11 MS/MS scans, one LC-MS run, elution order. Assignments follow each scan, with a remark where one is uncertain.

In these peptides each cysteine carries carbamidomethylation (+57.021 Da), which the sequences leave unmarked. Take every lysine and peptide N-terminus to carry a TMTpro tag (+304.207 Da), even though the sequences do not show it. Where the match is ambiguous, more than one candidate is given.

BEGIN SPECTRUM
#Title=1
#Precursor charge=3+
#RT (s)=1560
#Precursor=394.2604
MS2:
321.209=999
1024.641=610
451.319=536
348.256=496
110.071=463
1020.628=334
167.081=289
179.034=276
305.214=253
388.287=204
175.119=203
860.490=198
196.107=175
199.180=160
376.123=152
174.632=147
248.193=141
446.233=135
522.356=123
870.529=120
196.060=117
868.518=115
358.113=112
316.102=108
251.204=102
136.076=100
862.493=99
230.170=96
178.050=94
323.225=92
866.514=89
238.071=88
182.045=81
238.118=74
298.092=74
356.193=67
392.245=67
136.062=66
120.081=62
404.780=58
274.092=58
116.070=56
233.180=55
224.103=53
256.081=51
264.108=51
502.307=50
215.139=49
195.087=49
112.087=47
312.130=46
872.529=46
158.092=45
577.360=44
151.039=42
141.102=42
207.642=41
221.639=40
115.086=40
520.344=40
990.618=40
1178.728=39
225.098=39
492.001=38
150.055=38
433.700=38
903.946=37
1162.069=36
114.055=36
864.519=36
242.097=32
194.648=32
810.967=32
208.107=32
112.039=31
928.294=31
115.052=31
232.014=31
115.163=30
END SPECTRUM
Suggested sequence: none found

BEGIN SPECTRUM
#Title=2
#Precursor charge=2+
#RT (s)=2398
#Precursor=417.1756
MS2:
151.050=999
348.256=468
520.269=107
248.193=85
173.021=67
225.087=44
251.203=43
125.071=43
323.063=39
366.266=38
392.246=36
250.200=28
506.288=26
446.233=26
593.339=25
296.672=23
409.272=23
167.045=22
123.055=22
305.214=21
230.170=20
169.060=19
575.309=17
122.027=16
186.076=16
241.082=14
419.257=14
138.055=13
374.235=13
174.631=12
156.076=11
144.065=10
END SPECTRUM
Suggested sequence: unknown

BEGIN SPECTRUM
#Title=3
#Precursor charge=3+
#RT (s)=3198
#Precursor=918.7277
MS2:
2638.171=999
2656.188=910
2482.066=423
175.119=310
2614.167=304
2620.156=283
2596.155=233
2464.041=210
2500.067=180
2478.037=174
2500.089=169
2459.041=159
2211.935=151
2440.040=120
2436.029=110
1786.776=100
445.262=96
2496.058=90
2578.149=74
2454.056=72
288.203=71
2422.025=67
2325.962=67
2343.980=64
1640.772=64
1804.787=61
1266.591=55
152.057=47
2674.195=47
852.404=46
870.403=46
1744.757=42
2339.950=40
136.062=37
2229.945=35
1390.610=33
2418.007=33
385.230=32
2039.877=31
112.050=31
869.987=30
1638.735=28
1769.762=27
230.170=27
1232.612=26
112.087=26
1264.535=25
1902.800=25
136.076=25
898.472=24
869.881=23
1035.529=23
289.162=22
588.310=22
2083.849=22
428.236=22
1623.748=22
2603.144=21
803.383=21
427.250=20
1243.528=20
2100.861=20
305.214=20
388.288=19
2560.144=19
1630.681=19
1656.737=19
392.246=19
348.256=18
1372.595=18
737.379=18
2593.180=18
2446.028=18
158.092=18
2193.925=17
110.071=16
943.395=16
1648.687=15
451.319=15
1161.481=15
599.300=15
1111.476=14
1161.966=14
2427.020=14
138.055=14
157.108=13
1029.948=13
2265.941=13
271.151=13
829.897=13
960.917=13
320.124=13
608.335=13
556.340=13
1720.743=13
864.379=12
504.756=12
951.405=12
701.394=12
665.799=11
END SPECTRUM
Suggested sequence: SFS(+79.97)EDREEGWEQSGEGDGGRR
Match confidence: more likely than not, 75%
Runners-up: S(+79.97)FSEDREEGWEQSGEGDGGRR - less likely, 15%; SFSEDREEGWEQS(+79.97)GEGDGGRR - less likely, 10%
These differ only in where the modification sits.
Protein match: non-specific serine/threonine protein kinase (Mast3, A0A8I6A5R8)
Interpreted peaks for the leading candidate: {"y1": 175.119, "y4": 445.262, "y8": 803.383, "y13": 1390.610, "y15": 1648.687, "y16": 1804.787, "b1": 392.246, "y1-H2O": 157.108, "y1-NH3": 158.092, "y4-H2O": 427.250, "y4-NH3": 428.236, "y6-H2O": 599.300, "y13-H2O": 1372.595, "y15-H2O": 1630.681, "y16-H2O": 1786.776, "y17-NH3": 1902.800, "y17-H2O²⁺": 951.405, "b3-H3PO4": 608.335, "b4-H3PO4": 737.379, "b5-H3PO4": 852.404, "b6-H3PO4²⁺": 504.756, "b8-H3PO4": 1266.591, "b11-H3PO4": 1638.735, "b15-H3PO4": 2039.877, "b17-H3PO4": 2211.935, "b19-H3PO4": 2325.962, "b20-H3PO4": 2482.066, "GGR internal": 271.151, "immonium R-NH3": 112.087, "tag ion": 305.214}

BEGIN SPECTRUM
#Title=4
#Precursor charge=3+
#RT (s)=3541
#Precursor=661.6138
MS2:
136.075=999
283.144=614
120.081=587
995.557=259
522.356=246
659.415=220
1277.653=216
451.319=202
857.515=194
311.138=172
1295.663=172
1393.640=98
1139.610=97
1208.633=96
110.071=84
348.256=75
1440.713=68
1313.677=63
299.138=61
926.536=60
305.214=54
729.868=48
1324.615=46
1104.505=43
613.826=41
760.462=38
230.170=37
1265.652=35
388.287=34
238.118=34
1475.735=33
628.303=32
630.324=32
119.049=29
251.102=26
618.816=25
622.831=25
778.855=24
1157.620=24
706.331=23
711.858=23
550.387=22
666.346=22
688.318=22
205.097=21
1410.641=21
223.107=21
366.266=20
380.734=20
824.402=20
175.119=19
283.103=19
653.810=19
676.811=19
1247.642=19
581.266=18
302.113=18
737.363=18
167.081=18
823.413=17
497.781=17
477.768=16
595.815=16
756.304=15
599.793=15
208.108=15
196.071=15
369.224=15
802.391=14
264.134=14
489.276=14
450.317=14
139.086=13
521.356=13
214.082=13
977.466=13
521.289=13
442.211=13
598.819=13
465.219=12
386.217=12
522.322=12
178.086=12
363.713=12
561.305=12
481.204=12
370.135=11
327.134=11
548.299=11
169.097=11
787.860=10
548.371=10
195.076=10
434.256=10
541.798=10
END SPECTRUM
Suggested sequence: none found

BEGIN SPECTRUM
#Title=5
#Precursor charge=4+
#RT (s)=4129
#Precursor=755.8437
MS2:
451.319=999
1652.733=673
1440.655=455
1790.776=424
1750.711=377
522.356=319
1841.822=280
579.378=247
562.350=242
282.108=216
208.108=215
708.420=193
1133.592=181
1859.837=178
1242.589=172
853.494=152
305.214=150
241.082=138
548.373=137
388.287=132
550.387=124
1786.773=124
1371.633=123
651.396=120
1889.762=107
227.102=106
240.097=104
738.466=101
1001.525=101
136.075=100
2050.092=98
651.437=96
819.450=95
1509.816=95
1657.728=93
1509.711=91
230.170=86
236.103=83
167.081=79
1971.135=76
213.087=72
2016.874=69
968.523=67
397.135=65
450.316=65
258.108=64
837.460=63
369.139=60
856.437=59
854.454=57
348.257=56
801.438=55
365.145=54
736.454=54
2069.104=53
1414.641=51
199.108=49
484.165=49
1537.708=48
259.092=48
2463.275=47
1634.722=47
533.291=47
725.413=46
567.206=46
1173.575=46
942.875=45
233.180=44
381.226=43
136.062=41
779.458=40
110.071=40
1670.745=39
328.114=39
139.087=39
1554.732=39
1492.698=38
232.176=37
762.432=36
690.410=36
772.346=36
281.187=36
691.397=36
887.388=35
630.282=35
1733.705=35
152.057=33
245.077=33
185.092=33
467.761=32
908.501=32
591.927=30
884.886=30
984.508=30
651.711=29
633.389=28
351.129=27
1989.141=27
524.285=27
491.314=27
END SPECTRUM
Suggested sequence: no reliable match

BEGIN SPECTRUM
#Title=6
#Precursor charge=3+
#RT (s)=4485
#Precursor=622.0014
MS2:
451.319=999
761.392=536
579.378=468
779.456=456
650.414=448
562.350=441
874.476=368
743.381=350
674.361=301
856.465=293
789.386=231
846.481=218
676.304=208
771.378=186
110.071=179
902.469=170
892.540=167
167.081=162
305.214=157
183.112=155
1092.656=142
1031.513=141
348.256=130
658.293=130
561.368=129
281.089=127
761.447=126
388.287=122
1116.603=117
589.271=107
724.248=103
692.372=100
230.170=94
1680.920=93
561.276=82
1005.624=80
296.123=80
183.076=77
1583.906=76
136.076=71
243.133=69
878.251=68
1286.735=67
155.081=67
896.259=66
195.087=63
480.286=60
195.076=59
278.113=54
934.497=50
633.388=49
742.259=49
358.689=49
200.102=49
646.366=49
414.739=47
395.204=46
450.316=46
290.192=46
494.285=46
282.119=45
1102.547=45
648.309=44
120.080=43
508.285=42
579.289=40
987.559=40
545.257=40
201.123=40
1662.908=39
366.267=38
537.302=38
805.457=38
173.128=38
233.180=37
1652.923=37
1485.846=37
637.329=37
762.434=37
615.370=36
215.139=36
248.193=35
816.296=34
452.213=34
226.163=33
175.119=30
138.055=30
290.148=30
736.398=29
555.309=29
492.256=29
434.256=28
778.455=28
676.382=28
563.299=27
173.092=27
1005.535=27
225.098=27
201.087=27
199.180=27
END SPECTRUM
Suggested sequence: LESPTRSLSMDAPR
Match confidence: less likely, 30%
Runners-up: other - more likely than not, 70%
Interpreted peaks: {"y1": 175.119, "y5": 589.271, "y6": 676.304, "y7": 789.386, "b11²⁺": 761.392, "y6-H2O": 658.293, "y7-H2O": 771.378, "tag ion": 305.214}

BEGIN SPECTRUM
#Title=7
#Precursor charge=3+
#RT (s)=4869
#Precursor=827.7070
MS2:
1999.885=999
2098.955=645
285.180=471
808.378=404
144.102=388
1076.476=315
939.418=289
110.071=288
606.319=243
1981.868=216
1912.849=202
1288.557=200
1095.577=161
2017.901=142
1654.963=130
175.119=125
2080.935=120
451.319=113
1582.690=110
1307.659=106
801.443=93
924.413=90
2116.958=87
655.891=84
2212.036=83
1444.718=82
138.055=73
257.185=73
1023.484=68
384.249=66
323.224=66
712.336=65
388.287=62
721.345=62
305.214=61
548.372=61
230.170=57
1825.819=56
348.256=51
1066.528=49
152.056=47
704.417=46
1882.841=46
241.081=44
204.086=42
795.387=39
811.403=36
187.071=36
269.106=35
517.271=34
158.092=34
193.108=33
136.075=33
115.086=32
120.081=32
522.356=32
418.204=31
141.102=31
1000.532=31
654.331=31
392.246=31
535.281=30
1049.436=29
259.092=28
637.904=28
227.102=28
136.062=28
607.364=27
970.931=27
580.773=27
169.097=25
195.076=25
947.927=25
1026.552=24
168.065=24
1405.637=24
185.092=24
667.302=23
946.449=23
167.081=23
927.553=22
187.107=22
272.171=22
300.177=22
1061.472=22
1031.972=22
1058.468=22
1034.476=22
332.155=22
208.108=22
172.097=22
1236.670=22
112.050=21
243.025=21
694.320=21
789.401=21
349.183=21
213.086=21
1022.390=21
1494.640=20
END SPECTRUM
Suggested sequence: unassigned

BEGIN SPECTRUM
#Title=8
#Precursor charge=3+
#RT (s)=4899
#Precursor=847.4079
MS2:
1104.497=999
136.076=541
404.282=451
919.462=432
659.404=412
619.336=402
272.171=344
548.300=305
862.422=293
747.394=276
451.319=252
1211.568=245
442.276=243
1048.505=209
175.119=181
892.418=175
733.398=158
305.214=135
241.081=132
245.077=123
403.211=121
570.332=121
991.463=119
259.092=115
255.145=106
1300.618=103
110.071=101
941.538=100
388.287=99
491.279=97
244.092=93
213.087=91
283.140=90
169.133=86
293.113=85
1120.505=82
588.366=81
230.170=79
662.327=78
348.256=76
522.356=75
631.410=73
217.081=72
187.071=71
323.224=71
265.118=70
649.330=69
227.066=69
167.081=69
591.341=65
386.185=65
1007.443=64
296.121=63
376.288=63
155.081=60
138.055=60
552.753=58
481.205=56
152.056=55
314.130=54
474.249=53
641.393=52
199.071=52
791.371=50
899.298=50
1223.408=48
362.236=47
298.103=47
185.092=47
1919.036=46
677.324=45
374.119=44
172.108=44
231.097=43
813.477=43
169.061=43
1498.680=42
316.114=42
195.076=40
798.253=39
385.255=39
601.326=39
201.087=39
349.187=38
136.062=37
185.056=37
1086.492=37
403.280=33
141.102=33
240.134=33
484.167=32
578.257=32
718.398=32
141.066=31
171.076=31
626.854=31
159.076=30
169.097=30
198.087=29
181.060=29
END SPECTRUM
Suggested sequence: none found

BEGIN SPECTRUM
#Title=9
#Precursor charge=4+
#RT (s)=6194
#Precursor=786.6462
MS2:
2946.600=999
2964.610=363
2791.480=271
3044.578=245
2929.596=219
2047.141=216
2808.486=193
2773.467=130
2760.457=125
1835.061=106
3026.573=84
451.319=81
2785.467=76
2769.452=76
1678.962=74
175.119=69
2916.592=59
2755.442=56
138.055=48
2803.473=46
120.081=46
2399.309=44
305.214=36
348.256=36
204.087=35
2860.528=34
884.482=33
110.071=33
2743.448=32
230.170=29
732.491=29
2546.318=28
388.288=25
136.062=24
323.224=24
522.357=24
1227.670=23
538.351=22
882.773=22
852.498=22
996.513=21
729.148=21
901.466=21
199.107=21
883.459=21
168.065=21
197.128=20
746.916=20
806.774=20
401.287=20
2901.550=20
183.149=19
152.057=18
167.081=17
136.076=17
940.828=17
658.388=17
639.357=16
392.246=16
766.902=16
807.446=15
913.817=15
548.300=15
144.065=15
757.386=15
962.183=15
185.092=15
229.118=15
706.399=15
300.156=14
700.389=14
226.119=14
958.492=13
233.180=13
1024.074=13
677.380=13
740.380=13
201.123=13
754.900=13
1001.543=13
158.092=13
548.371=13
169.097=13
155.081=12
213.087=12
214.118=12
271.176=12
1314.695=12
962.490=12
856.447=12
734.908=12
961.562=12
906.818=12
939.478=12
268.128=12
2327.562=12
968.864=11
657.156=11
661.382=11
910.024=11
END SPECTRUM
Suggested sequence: none found

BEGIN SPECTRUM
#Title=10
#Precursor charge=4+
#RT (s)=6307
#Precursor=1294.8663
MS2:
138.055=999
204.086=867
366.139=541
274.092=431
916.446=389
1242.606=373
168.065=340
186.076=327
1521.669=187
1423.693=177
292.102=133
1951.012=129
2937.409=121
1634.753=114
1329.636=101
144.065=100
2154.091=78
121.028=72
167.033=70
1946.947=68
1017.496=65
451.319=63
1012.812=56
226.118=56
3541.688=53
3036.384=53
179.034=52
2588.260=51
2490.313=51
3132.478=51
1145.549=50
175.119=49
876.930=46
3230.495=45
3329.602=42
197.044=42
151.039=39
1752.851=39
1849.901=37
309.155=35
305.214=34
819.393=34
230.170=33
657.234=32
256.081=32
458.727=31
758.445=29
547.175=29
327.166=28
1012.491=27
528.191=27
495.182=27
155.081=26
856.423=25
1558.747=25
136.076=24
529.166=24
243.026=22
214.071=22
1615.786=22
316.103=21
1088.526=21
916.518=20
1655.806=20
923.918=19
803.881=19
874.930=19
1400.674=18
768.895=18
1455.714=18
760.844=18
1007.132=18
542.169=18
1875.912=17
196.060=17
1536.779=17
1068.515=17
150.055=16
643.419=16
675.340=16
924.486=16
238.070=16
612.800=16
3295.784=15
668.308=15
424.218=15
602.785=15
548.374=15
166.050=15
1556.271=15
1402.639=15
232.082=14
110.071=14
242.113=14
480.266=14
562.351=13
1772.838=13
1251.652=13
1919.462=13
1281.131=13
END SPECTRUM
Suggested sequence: unassigned

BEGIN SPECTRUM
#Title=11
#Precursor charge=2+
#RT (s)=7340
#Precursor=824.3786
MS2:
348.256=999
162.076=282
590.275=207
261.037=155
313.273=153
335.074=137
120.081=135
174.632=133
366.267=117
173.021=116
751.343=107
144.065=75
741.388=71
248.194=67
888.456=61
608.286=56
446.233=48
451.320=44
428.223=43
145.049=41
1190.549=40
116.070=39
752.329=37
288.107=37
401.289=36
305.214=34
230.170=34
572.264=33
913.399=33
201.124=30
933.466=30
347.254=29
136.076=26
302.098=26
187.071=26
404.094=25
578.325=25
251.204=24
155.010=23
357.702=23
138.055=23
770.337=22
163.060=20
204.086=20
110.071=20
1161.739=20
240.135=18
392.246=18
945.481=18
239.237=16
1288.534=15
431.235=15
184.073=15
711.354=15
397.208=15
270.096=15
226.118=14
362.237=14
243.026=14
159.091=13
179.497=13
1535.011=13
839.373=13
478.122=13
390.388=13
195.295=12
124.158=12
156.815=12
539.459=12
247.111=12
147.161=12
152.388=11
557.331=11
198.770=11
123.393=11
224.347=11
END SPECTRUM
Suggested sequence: unknown

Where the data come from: The sample was sourced from Rattus norvegicus. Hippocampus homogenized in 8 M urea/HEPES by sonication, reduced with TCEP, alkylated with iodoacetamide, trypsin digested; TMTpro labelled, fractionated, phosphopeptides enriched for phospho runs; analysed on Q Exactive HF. Enzymatic digestion was performed using trypsin. Recorded on Q Exactive HF.